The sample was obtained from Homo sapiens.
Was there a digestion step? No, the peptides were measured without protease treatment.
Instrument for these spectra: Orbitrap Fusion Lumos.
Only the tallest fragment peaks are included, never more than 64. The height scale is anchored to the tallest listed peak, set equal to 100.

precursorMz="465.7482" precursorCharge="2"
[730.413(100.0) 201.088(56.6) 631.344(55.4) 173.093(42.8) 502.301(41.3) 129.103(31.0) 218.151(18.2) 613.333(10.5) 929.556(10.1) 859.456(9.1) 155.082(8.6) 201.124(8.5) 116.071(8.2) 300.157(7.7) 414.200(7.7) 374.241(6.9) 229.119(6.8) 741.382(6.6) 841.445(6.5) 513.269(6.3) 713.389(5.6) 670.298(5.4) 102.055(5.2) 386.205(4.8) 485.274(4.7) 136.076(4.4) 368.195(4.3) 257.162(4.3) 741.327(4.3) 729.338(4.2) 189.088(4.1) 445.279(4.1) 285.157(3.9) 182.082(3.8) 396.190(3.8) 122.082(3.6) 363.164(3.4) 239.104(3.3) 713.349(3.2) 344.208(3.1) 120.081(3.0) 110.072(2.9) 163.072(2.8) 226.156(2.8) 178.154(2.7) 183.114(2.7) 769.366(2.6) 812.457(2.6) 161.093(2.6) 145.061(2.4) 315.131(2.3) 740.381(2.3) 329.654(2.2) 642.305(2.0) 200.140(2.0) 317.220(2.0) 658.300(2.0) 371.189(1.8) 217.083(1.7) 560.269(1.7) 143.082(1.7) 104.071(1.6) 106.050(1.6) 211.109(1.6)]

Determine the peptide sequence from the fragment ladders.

The neutral mass calculated from the precursor m/z 465.7482 and charge 2+ is 929.482 Da.

y series from the C-terminal end, starting value H2O + H+ (19.018):
y2 218.151: +199.133 = a gap that fits A + K (order open)
y3 317.220: +99.069 = V
y4 374.241: +57.021 = G
y5 445.279: +71.038 = A
y6 502.301: +57.022 = G
y7 631.344: +129.043 = E
y8 730.413: +99.069 = V
y9 859.456: +129.043 = E
Spacing between the final y ion and MH+: 71.03 = A

b ions, from the N-terminus, starting at a proton (1.007):
b2 201.088: +200.081 = a gap that fits A + E, or C + P (order open)
b3 300.157: +99.069 = V
b? 713.349: +413.192 = a gap of unknown composition
b? 841.445: +128.096 = K
MH+ less water exceeds the last b ion by 71.03, corresponding to A

The peptide assignment is AEVEGAGVKA, for which the calculated mass is 929.482 Da.

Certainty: 99%
Annotated peaks:
* 218.151 = y2+
* 317.220 = y3+
* 374.241 = y4+
* 445.279 = y5+
* 502.301 = y6+
* 631.344 = y7+
* 730.413 = y8+
* 859.456 = y9+
* 201.088 = b2+
* 300.157 = b3+
* 713.349 = b8+
* 841.445 = b9+
* 200.140 = y2-H2O+
* 201.124 = y2-NH3+
* 485.274 = y6-NH3+
* 613.333 = y7-H2O+
* 713.389 = y8-NH3+
* 173.093 = a2+
* 211.109 = internal EV-H2O
* 229.119 = internal EV
* 285.157 = internal GAGV
* 315.131 = internal EGAG
* 102.055 = immonium E